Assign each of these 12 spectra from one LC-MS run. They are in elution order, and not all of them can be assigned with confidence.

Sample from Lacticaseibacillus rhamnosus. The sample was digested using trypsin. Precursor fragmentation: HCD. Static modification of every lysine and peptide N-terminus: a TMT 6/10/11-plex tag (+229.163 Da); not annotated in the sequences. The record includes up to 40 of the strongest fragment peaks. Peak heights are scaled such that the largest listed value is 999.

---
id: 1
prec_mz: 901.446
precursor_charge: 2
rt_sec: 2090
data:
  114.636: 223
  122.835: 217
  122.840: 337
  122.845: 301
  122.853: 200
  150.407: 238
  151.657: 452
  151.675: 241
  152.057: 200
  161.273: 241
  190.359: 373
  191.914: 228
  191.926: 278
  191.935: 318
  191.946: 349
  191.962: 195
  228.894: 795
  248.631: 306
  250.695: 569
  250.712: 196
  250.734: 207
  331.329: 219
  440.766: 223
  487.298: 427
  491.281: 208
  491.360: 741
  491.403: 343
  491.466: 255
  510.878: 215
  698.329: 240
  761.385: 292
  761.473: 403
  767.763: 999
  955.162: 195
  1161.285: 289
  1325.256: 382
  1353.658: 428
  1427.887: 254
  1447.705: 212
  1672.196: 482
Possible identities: not identified

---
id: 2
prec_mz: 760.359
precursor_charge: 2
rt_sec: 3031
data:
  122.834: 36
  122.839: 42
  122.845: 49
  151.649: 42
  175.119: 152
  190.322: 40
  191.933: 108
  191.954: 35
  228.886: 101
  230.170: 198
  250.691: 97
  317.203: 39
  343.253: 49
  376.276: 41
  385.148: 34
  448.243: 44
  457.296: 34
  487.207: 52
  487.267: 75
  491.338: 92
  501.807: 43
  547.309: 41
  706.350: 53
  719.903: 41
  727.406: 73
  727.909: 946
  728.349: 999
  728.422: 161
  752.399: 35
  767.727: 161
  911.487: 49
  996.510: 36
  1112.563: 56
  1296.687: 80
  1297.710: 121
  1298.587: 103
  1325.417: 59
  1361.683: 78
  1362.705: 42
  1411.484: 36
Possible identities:
1. SMVTQYGM(+15.99)SDR, probability 0.75
2. something else, probability 0.25
Annotation: 175.119 [y1] | 230.170 [cleaved tag] | 317.203 [b1] | 448.243 [b2] | 487.207 [y8(2+)] | 547.309 [b3] | 996.510 [b7]

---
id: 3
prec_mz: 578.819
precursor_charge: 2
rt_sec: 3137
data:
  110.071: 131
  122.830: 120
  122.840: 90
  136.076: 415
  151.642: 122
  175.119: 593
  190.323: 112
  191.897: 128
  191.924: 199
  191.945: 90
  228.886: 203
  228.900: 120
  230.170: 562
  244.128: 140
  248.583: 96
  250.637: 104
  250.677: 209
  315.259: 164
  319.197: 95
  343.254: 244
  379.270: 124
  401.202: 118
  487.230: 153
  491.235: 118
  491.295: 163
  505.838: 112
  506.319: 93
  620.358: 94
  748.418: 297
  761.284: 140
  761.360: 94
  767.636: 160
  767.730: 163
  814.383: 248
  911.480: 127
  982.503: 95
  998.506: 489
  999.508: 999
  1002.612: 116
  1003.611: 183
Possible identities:
1. IYNQYAR, probability 0.90
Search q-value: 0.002
Annotation: 136.076 [imm(Y)] | 175.119 [y1] | 230.170 [cleaved tag] | 315.259 [a1] | 343.254 [b1] | 506.319 [b2] | 620.358 [b3] | 748.418 [b4] | 814.383 [y6] | 911.480 [b5]

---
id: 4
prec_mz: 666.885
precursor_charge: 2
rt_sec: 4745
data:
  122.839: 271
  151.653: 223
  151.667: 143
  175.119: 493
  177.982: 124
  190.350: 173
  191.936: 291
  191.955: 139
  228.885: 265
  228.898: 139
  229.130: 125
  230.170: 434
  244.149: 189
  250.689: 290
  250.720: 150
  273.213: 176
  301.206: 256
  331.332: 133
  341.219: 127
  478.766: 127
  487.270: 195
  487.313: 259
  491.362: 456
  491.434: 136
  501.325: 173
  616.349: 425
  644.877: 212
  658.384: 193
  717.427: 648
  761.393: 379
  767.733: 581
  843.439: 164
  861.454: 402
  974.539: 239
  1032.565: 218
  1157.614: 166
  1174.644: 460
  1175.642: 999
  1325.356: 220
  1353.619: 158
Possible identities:
1. ASIDGSTIIAR, probability 0.70
2. something else, probability 0.30
Annotation: 175.119 [y1] | 229.130 [y2-NH3] | 230.170 [cleaved tag] | 273.213 [a1] | 301.206 [b1] | 501.325 [b3] | 616.349 [b4] | 658.384 [p-NH3(2+)] | 717.427 [y7] | 843.439 [b7-H2O] | 861.454 [b7] | 974.539 [b8] | 1032.565 [y10]

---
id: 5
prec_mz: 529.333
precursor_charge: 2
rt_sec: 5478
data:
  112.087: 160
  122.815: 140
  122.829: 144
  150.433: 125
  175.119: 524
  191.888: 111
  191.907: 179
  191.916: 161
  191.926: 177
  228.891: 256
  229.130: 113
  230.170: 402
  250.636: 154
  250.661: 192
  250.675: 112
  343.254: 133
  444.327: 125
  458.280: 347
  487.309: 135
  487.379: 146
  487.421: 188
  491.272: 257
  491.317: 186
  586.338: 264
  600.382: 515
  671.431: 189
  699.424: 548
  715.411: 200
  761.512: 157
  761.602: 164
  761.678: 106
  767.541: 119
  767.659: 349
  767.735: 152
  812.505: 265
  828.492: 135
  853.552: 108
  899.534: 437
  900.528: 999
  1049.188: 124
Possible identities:
1. LDAGLIAR, probability 0.90
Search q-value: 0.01
Annotation: 112.087 [imm(R-NH3)] | 175.119 [y1] | 229.130 [y2-NH3] | 230.170 [cleaved tag] | 343.254 [b1] | 458.280 [b2] | 586.338 [b4] | 600.382 [y6] | 671.431 [a5] | 699.424 [b5] | 715.411 [y7] | 812.505 [b6]

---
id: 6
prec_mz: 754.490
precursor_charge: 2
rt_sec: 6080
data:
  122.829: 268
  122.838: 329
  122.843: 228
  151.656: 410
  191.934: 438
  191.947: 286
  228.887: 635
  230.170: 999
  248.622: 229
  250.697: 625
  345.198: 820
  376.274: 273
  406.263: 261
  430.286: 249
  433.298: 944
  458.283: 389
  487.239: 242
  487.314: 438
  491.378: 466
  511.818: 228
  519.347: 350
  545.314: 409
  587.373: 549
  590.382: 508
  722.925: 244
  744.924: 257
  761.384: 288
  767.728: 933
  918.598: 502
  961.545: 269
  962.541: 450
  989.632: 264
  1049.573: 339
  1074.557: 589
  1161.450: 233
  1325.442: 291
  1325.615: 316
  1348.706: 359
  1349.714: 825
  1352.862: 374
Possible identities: unidentified

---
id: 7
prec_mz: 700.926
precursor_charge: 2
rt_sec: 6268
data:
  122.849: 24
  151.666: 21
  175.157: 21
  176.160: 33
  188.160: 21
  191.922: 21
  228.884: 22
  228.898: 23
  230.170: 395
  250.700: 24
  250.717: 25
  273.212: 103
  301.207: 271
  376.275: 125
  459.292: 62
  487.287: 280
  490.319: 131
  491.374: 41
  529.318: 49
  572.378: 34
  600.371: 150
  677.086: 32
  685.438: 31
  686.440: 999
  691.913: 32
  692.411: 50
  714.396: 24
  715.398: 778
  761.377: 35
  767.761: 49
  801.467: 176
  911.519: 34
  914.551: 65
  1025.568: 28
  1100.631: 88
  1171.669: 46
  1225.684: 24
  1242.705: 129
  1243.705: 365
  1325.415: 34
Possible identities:
1. AWIDPVNK, probability 0.85
2. something else, probability 0.15
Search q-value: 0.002
Annotation: 230.170 [cleaved tag] | 273.212 [a1] | 301.207 [b1] | 376.275 [y1] | 459.292 [a2] | 487.287 [b2] | 490.319 [y2] | 572.378 [a3] | 600.371 [b3] | 686.440 [y4] | 691.913 [p-H2O(2+)] | 692.411 [p-NH3(2+)] | 715.398 [b4] | 801.467 [y5] | 911.519 [b6] | 914.551 [y6] | 1025.568 [b7] | 1100.631 [y7]

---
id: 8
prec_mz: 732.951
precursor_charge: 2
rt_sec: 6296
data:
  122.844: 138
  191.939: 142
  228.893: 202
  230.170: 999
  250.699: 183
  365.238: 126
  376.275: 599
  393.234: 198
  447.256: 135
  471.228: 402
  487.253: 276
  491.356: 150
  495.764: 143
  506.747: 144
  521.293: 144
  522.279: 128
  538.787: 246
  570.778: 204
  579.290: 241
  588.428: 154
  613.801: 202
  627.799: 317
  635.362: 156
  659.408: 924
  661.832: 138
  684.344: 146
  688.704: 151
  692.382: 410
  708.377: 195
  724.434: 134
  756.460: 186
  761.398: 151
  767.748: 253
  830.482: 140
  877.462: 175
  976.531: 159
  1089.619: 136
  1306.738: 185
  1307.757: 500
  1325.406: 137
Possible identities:
1. YQLQDVIK, probability 0.70
2. something else, probability 0.30
Annotation: 230.170 [cleaved tag] | 365.238 [a1] | 376.275 [y1] | 393.234 [b1] | 521.293 [b2] | 588.428 [y3] | 724.434 [p-NH3(2+)] | 877.462 [b5] | 976.531 [b6] | 1089.619 [b7]

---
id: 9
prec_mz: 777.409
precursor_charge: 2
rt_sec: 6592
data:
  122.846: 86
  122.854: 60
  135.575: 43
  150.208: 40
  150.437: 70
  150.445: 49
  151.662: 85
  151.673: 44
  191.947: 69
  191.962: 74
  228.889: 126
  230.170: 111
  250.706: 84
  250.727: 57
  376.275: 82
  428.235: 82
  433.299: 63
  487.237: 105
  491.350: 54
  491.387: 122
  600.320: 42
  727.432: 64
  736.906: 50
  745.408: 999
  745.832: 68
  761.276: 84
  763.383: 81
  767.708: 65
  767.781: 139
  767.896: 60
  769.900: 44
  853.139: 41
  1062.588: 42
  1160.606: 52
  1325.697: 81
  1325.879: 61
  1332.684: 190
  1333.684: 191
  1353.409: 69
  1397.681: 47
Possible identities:
1. M(+15.99)DTAYFFGK, probability 0.75
2. something else, probability 0.25
Annotation: 230.170 [cleaved tag] | 376.275 [y1] | 428.235 [b2-CH4SO] | 433.299 [y2] | 600.320 [b4-CH4SO] | 727.432 [y4] | 745.408 [p-CH4SO(2+)] | 763.383 [b5-CH4SO] | 1062.588 [y7]

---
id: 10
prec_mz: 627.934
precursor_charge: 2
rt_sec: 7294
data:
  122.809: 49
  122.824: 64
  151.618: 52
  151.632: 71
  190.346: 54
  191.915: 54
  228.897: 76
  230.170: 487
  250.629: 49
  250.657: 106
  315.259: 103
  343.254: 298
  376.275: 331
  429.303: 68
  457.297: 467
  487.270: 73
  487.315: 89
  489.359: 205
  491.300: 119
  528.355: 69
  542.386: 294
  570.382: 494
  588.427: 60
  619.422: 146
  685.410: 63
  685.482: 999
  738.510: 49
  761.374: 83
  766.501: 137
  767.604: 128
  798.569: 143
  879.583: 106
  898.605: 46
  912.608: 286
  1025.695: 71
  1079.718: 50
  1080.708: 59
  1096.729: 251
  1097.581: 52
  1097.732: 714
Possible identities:
1. LNLPVIK, probability 0.95
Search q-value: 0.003
Annotation: 230.170 [cleaved tag] | 315.259 [a1] | 343.254 [b1] | 376.275 [y1] | 429.303 [a2] | 457.297 [b2] | 489.359 [y2] | 542.386 [a3] | 570.382 [b3] | 588.427 [y3] | 619.422 [p-NH3(2+)] | 685.482 [y4] | 738.510 [a5] | 766.501 [b5] | 798.569 [y5] | 879.583 [b6] | 912.608 [y6]

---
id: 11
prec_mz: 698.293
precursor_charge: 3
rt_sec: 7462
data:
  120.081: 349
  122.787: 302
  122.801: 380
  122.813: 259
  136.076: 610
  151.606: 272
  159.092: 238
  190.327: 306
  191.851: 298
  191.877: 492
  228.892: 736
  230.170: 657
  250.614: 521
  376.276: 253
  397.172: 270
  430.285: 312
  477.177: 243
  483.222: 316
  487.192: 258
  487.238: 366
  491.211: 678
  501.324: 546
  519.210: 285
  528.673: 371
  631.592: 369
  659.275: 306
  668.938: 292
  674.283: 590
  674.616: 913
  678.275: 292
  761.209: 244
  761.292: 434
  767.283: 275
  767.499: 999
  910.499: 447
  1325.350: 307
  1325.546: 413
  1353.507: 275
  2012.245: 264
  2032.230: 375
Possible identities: unidentified

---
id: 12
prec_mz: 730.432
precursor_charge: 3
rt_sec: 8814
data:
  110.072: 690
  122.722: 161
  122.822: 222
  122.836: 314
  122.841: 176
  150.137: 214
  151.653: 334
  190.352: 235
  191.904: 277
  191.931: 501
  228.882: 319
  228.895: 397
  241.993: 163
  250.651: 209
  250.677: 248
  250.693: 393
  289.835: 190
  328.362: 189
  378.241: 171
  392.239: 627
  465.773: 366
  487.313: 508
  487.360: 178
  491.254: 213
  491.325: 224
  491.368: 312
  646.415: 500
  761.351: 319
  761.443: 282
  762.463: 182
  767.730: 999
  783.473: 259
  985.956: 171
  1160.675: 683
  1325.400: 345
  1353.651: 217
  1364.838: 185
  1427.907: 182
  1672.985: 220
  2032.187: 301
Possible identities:
1. IGFVHFVPSTLDASLK, probability 0.60
2. something else, probability 0.40
Annotation: 110.072 [imm(H)] | 392.239 [b5(2+)] | 465.773 [b6(2+)] | 646.415 [b4] | 762.463 [y5] | 783.473 [b5] | 1160.675 [y9]